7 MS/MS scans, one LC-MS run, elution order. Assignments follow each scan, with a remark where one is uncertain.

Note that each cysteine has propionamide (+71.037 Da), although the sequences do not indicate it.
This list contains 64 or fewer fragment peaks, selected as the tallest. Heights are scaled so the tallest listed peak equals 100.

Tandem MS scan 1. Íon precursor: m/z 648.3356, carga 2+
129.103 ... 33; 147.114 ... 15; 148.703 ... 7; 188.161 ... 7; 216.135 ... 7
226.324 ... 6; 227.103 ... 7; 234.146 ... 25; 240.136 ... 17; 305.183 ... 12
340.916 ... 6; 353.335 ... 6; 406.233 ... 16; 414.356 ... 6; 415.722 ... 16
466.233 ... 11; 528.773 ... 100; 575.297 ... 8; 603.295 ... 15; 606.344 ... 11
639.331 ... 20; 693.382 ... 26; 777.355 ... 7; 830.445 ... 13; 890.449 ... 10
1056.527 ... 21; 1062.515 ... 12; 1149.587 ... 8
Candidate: not identified
Measured neutral mass: 1294.657 Da

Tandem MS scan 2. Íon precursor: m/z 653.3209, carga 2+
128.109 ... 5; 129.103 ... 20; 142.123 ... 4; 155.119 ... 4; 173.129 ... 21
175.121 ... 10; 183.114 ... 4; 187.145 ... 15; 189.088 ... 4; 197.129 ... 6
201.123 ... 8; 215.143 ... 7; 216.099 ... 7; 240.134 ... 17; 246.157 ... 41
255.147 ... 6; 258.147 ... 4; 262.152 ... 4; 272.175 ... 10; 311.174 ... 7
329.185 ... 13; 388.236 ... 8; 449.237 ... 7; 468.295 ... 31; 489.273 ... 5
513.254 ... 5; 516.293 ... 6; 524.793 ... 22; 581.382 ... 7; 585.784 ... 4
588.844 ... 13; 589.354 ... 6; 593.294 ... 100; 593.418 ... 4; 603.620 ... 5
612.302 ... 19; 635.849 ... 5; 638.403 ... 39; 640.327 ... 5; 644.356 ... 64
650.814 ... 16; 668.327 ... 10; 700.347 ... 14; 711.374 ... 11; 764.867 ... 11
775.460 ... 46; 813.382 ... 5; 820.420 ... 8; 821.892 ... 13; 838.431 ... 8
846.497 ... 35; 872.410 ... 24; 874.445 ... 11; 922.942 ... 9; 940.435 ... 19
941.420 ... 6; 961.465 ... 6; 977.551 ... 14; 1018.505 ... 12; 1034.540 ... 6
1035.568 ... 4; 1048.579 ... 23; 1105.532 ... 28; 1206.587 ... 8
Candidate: VTSGSYVYNSTK [probable, 90%]
Formula: C57H88N14O21
Mass error: +1.8 ppm
Measured neutral mass: 1304.627 Da
Order taken from the database: N9-K12
Explained peaks:
449.237,y4
612.302,y5
711.374,y6
874.445,y7
961.465,y8
1018.505,y9
1105.532,y10
1206.587,y11
201.123,b2
129.103,y1-H2O
183.114,b2-H2O
173.129,a2

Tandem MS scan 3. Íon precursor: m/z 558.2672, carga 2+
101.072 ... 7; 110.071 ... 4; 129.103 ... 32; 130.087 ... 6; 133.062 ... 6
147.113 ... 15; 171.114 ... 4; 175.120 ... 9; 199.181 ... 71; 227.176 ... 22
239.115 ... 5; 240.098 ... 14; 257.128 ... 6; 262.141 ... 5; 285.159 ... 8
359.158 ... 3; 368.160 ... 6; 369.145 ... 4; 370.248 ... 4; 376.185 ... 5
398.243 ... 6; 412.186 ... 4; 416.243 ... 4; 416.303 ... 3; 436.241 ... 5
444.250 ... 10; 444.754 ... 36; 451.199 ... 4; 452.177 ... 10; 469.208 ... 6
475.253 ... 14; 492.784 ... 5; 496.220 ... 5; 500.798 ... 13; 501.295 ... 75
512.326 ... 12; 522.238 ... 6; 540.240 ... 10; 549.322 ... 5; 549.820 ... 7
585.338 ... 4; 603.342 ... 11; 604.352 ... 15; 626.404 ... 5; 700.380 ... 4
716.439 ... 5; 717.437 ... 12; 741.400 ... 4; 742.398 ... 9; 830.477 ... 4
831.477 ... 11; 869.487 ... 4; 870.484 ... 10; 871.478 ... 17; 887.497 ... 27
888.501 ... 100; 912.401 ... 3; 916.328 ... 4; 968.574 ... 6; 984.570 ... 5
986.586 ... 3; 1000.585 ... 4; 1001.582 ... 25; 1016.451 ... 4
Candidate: unassigned
Measured neutral mass: 1114.520 Da

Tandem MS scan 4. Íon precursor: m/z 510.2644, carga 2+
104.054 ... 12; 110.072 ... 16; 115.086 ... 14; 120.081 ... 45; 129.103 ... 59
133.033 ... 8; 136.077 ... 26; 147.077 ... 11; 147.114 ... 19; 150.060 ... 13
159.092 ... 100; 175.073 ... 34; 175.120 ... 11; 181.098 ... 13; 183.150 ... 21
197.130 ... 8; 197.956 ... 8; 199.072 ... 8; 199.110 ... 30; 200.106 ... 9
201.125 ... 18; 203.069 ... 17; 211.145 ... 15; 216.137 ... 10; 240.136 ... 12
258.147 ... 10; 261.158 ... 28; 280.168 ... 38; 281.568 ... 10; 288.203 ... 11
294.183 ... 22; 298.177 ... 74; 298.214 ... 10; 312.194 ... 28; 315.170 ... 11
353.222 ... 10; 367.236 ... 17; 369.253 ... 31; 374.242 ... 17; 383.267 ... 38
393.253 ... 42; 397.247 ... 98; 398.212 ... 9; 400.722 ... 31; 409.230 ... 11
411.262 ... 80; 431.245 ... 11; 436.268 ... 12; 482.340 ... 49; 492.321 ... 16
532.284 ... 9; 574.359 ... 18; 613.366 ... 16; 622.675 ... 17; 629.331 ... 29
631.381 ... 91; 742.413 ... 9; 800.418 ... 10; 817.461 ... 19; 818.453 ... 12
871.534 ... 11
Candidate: DSWGTVLNK [probable, 90%]
Formula: C45H70N12O15
Mass error: +5.8 ppm
Measured neutral mass: 1018.514 Da
Order taken from the database: D1-S2, T5-V6
Explained peaks:
147.114,y1
261.158,y2
374.242,y3
574.359,y5
631.381,y6
817.461,y7
203.069,b2
129.103,y1-H2O
613.366,y6-H2O
400.722,y7-NH3++
175.073,a2
240.136,internal-GTV-H2O
258.147,internal-GTV
159.092,immonium W

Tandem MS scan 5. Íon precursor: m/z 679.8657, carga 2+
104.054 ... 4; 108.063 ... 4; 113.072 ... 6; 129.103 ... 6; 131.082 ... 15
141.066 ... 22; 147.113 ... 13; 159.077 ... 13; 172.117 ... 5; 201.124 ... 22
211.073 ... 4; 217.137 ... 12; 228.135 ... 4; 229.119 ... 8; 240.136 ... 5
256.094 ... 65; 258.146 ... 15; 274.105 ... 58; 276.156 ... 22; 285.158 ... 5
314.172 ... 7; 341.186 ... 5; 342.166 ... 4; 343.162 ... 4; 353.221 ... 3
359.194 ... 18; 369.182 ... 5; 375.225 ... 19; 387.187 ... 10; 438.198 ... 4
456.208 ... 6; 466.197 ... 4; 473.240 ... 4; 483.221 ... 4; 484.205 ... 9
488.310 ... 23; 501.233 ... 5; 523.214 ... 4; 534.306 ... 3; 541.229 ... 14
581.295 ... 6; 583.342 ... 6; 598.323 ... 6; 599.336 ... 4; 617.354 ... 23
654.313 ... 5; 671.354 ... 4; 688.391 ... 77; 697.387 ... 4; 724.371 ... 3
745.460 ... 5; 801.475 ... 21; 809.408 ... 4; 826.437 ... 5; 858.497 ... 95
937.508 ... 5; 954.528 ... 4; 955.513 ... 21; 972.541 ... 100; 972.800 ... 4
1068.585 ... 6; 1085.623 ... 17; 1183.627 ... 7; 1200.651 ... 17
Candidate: TGVELADQVK[Acetyl]EK [likely, 70%] or something else [unlikely, 30%]
Measured neutral mass: 1357.717 Da
Explained peaks:
147.113,y1
276.156,y2
972.541,y8
1200.651,y10
159.077,b2
258.146,b3
387.187,b4
129.103,y1-H2O
954.528,y8-H2O
955.513,y8-NH3
1183.627,y10-NH3
141.066,b2-H2O
240.136,b3-H2O
369.182,b4-H2O
131.082,a2
359.194,a4
671.354,precursor-NH3++
314.172,internal-ELA
343.162,internal-DQV

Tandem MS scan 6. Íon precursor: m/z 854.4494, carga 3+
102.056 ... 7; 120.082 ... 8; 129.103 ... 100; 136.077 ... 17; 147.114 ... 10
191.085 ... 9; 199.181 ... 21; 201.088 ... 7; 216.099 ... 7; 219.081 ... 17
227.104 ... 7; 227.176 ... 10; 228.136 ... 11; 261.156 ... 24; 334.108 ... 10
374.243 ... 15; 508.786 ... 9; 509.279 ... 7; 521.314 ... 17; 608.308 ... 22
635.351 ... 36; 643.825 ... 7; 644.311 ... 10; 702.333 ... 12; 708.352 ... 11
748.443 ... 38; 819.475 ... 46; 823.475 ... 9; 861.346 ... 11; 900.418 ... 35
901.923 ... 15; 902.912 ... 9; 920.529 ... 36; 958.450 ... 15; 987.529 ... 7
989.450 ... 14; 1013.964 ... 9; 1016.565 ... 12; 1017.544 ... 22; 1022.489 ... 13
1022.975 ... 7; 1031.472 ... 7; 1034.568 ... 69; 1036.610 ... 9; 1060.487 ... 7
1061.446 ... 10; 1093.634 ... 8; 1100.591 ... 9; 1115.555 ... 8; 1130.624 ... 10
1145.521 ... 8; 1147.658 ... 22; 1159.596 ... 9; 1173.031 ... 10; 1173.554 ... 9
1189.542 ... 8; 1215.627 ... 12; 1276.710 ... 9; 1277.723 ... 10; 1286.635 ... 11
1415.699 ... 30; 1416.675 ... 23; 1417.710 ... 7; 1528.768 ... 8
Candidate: unassigned
Measured neutral mass: 2560.326 Da

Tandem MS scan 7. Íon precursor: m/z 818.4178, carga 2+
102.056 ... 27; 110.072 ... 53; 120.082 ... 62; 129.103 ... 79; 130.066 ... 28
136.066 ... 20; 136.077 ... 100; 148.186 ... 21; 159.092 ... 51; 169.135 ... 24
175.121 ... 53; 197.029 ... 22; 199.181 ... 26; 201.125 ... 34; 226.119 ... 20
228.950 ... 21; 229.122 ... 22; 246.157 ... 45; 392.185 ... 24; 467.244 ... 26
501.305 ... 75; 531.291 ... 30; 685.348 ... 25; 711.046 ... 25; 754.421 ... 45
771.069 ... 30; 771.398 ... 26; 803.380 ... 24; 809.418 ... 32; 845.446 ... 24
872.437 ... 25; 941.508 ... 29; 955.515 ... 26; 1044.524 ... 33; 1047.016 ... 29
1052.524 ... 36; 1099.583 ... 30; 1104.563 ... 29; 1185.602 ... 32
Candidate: unknown
Measured neutral mass: 1634.821 Da

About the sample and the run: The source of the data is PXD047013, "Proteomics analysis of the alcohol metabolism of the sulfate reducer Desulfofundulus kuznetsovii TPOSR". Taxonomy: Desulfofundulus sp. TPOSR. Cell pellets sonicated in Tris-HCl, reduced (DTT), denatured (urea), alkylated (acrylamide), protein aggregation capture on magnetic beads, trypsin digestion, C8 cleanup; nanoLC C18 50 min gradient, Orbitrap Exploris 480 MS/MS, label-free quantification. Conditions of this sample: strain: TPOSR (DSM 110707); genome: GCF_011393055.1; material: cells; treatment: lactate (20 mM) as electron donor; time: mid-exponential phase. The digest was prepared with trypsin. Run on Orbitrap Exploris 480, fragmented with HCD.